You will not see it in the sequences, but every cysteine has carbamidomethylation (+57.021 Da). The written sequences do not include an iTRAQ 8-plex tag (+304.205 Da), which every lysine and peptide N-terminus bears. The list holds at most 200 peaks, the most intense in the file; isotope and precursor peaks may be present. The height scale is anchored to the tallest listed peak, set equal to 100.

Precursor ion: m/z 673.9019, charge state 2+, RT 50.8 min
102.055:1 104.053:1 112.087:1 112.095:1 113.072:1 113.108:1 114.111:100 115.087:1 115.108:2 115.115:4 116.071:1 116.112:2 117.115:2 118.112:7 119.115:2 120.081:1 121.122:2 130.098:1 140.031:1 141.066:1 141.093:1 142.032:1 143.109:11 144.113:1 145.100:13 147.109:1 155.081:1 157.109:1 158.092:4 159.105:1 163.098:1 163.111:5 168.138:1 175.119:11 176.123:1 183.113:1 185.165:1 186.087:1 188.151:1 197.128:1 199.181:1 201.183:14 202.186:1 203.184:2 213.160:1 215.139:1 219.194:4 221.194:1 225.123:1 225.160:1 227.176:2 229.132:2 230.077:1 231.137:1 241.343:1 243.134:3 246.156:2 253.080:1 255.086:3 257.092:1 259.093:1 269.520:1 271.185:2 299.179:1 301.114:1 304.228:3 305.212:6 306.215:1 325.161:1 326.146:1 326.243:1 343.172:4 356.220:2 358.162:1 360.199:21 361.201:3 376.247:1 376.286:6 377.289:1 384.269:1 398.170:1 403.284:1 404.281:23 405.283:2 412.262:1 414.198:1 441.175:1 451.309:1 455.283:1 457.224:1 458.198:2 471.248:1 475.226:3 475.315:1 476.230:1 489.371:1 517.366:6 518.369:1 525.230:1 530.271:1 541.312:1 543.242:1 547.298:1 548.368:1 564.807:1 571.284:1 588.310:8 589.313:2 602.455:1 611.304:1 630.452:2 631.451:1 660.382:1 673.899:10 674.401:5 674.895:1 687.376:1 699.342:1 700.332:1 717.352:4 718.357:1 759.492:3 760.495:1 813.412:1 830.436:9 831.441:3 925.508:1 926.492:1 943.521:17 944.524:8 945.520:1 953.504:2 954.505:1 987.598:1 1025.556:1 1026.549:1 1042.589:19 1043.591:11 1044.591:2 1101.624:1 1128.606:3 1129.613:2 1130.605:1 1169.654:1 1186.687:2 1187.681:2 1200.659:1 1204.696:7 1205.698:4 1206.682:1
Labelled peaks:
y1 +R	175.119
y2 +A	246.156
y3 +N	360.199
y4 +D	475.226
y5 +I	588.310
y6 +E	717.352
y7 +L	830.436
y8 +I	943.521
b1 +V	404.281
b2 +I	517.366
b3 +L	630.452
b4 +E	759.492
b6 +ID	987.598
y1-18	157.109
y1-17	158.092
y2-17	229.132
y3-17	343.172
y4-17	458.198
y5-17	571.284
y6-18	699.342
y6-17	700.332
y7-17	813.412
y8-18	925.508
y8-17	926.492
a1	376.286
a2	489.371
a3	602.455
parent^2	673.899
internal NA	186.087
internal IL-28	199.181
internal LE-28	215.139
internal LE-18	225.123
internal IL	227.176
internal DN	230.077
internal LE	243.134
internal DNA	301.114
internal ILE	356.220
internal EID	358.162
internal IDNA	414.198
internal LEID	471.248
imm(E)	102.055
imm(R-17)	112.087
intact tag	305.212
reporter	113.108
reporter	114.111
reporter	115.108
reporter	115.115
reporter	116.112
reporter	117.115
reporter	118.112
reporter	119.115
reporter	121.122
y1 isotope	176.123
intact tag isotope	306.215
y3 isotope	361.201
a1 isotope	377.289
b1 isotope	405.283
y4 isotope	476.230
b2 isotope	518.369
y5 isotope	589.313
b3 isotope	631.451
parent^2 isotope	674.401
y6 isotope	718.357
b4 isotope	760.495
y7 isotope	831.441
y8 isotope	944.524
y8 2nd isotope	945.520
Peptide matches:
#1 VILEIDNAR - 99%
Modifications: only the fixed ones
Molecular formula: C52[13C]7H103N16[15N]O18
Precursor error: +1.5 ppm
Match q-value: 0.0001
Order not shown by the fragments: none

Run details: This one is from Homo sapiens. Recorded for this sample: material: uterosacral ligament connective tissue. Digested with trypsin. Tandem mass spectra were obtained on Q Exactive.